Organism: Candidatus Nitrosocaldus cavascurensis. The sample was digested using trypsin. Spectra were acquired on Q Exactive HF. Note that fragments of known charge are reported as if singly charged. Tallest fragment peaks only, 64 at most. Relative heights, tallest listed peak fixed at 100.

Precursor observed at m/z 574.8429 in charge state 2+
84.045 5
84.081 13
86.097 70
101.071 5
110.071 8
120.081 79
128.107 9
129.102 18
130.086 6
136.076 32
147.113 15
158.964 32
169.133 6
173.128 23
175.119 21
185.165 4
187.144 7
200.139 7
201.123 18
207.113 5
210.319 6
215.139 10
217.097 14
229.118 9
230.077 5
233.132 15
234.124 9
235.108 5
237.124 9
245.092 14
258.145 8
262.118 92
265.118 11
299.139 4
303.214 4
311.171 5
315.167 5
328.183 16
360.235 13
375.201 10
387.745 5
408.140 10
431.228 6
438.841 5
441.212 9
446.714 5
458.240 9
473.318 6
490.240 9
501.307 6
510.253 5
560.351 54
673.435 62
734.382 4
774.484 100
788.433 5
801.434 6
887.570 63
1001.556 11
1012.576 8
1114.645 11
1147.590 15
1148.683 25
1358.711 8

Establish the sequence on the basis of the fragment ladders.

Precursor m/z = 574.8429, charge = 2+, neutral mass = 1147.671 Da.

Take water plus a proton (19.018) as the start and read the y series from the C-terminus:
y1 175.119: +156.101 = R
y2 303.214: +128.095 = K
y3 360.235: +57.021 = G
y4 473.318: +113.083 = L/I
y5 560.351: +87.033 = S
y6 673.435: +113.084 = L/I
y7 774.484: +101.049 = T
y8 887.570: +113.086 = L/I
The gap from the last y ion to the whole peptide (MH+) is 261.11, which corresponds to a gap, perhaps F + N

Here is the b series, read from the N-terminus and starting from a proton (1.007):
b2 262.118: +261.111 = a gap, perhaps F + N
b3 375.201: +113.083 = L/I

Reading, N- to C-terminus: [gap 261.111]LTLSLGKR (unresolved stretches are given as masses). Mass does not tell L from I, so L stands for either.

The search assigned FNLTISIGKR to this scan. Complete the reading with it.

261.111 = FN (calculated 261.111)
Peptide mass: 1147.671 Da (calculated).

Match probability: 99%
Interpreted peaks:
y1: 175.119
y2: 303.214
y3: 360.235
y4: 473.318
y5: 560.351
y6: 673.435
y7: 774.484
y7^2+: 387.745
y8: 887.570
y9^2+: 501.307
b2: 262.118
b3: 375.201
b2-NH3: 245.092
b4-H2O: 458.240
a2: 234.124
prec: 1148.683
internal IS-CO: 173.128
internal LT-CO: 187.144
internal IS: 201.123
internal LT: 215.139
internal SIG: 258.145
Imm-K-NH3: 84.081
Imm-L/I: 86.097
Imm-F: 120.081